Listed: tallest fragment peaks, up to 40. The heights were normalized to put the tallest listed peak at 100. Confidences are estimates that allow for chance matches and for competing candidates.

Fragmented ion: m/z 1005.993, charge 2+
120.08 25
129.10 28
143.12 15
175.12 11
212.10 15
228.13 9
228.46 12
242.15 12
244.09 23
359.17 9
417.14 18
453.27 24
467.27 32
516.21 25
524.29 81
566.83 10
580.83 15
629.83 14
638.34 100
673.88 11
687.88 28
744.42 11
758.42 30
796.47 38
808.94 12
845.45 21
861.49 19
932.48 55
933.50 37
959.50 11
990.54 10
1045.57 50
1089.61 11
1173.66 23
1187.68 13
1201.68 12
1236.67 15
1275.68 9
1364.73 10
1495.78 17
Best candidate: (ac)-MDQVMQFVEPSRQFVK, probability 90%
Monoisotopic mass: 2009.9703 Da
Bond coverage: 7 of 15
Precursor neutral mass: 2009.971 Da
What each peak is:
861.49 → y7
990.54 → y8
1089.61 → y9
1236.67 → y10
1364.73 → y11
1495.78 → y12
417.14 → b3
516.21 → b4
129.10 → y1-H2O
120.08 → imm F

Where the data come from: This one is from Homo sapiens. Sample details: strain: HEK-293T; material: nuclear extract; extract: mNeonGreen-Trap immunoprecipitation. Digest: trypsin. Instrument = Orbitrap Exploris 480; fragmentation = HCD.